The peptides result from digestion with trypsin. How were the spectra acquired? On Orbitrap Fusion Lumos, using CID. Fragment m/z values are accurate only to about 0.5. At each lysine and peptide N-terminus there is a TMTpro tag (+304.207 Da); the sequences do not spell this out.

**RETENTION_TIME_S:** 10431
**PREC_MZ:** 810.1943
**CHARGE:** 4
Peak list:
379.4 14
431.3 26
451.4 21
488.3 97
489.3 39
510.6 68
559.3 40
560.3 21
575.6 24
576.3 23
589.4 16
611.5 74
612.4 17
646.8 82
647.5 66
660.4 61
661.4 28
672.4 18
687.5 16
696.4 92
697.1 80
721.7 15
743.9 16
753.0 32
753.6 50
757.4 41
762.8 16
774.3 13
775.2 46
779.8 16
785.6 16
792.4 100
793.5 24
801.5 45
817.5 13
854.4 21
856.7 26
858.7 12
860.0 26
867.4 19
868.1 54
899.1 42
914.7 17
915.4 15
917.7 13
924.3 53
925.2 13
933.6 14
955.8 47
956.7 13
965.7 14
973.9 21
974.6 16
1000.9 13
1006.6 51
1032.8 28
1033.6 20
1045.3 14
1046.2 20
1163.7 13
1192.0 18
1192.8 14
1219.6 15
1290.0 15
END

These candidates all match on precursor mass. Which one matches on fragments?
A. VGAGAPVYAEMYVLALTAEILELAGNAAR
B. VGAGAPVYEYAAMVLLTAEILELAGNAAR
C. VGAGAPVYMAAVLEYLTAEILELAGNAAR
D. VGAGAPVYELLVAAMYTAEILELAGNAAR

Selected: C, VGAGAPVYMAAVLEYLTAEILELAGNAAR. b and y ions matched in the spectrum: 14 for A, 14 for B, 16 for C and 13 for D.

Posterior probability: 99%
Marked peaks:
| m/z | ion |
|---|---|
| 431.3 | y4 |
| 488.3 | y5 |
| 559.3 | y6 |
| 672.4 | y7 |
| 801.5 | y8 |
| 914.7 | y9 |
| 721.7 | y14(2+) |
| 867.4 | y16(2+) |
| 924.3 | y17(2+) |
| 1192.0 | y22(2+) |
| 1290.0 | y24(2+) |
| 589.4 | b4 |
| 660.4 | b5 |
| 757.4 | b6 |
| 856.7 | b7 |
| 817.5 | b14(2+) |
| 899.1 | b15(2+) |
| 955.8 | b16(2+) |
| 489.3 | y5+i |
| 661.4 | b5+i |